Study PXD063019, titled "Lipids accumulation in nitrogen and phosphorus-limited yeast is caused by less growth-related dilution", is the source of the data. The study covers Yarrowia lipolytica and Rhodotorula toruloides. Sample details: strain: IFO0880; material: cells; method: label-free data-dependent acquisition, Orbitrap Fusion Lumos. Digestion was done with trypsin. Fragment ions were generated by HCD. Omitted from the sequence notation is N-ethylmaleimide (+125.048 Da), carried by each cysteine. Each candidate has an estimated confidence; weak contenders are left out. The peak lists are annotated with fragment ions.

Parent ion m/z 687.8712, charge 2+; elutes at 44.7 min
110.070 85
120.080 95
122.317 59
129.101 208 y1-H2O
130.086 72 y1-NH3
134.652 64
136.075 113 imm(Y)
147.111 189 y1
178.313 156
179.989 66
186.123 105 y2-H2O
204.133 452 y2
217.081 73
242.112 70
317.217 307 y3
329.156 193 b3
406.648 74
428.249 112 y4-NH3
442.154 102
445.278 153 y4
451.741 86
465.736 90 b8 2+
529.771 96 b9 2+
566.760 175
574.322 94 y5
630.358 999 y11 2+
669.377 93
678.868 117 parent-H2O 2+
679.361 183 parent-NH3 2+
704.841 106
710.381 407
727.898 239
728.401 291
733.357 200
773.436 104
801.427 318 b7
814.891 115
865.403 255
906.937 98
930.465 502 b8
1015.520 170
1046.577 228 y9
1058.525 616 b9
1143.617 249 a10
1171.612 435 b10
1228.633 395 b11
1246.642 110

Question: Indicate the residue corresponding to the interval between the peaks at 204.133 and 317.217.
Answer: Gap: 113.084 | Match: leucine or isoleucine (L/I) | Residue mass: 113.084

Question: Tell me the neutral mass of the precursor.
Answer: Using (m/z − 1.00728) × 2, the mass is 1373.728 Da.

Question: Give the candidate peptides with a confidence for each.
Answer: DGRPVYIEQLGK (prob. 0.99)

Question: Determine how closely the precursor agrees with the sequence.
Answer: The m/z calculates to 687.8724, so the error is -1.8 ppm.

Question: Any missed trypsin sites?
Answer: No missed sites.